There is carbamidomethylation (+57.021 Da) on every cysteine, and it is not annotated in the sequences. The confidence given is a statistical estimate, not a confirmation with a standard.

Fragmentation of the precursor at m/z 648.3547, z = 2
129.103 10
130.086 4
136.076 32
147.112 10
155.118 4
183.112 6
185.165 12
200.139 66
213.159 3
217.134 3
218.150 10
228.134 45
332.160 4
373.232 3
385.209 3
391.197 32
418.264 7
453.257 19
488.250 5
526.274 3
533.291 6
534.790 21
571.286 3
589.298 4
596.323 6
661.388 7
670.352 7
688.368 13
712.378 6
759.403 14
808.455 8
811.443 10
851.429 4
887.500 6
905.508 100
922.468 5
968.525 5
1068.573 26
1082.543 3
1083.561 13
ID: NLYPFKDTVAK
Probability: 0.99
Alternatives: nothing close
Monoisotopic mass: 1294.6921 Da; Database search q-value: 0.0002; Protein: MGS-like domain-containing protein (SMACR_05730, A0A8S8ZBR0); Species: Sordaria macrospora
Ions assigned: 129.103 y1-18, 130.086 y1-17, 136.076 Imm-Y, 147.112 y1, 200.139 a2, 218.150 y2, 228.134 b2, 391.197 b3, 418.264 y4, 453.257 y8^2, 488.250 b4, 526.274 y9-17^2, 533.291 y5, 534.790 y9^2, 589.298 int. PFKDT, 661.388 y6, 688.368 int. PFKDTV, 808.455 y7, 887.500 y8-18, 905.508 y8, 1068.573 y9

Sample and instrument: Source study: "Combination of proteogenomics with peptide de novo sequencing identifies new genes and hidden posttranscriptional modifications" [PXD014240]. Sample source (organism): Sordaria macrospora. Recorded for this sample: strain: R19027 (wild type); genotype: wild type; genome: PRJNA391581; material: mycelium; time: 7 days; medium: BMM liquid medium; method: trypsin digestion, pH 8. Enzymatic digestion was performed using trypsin.